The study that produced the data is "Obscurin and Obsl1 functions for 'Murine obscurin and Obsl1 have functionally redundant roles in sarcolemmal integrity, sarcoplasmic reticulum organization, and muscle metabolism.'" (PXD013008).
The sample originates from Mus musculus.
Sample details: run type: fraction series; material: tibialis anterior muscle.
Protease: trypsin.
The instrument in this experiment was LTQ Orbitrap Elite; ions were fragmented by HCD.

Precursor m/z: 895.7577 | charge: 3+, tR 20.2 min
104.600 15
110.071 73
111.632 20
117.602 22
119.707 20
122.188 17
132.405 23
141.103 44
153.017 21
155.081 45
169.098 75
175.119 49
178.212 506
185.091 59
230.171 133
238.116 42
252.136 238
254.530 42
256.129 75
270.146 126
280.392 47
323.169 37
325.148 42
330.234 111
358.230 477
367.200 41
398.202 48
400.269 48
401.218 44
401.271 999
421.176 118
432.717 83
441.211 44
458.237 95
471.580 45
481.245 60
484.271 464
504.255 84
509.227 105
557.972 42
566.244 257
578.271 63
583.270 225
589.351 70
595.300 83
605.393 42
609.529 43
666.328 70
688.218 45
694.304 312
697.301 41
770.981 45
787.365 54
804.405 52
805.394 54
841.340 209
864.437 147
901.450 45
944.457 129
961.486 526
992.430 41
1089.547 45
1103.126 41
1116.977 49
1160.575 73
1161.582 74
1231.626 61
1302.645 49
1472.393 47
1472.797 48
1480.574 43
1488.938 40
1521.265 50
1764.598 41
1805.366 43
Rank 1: [TMT6plex]-QC[Trioxidation]GQM[Oxidation]PATATTAAAQPPTAHGPER
Probability: 90%
PTMs: a TMT 6/10/11-plex tag on the N-terminus, trioxidation on C2 and oxidation on M5; Molecular formula: C106[13C]4H178N33[15N]O40S2; Theoretical neutral mass: 2684.2486 Da; Precursor mass error: +1.0 ppm; Intensity explained: 49%; Backbone bonds with an ion: 16 of 23; Protein: BAG family molecular chaperone regulator 3 (Bag3, Q9JLV1); Residues: 153-176; Order not fixed by the main ion series: P6-T11, P17-T18, P22-E23
Peak assignments:
110.071: immonium H
175.119: y1
230.171: whole tag
252.136: int. PAT-H2O
270.146: int. PAT
330.234: a1
358.230: b1
367.200: int. PPTA
401.218: y3
432.717: y8^2
441.211: y4-NH3
458.237: y4
481.245: y9^2
504.255: int. PPTAH
509.227: b2
566.244: b3
578.271: y5-NH3
595.300: y5
666.328: y6
694.304: b4
841.340: b5
864.437: y8
944.457: y9-NH3
961.486: y9
1089.547: y10
1160.575: y11
1161.582: y11 M+1
1231.626: y12
1302.645: y13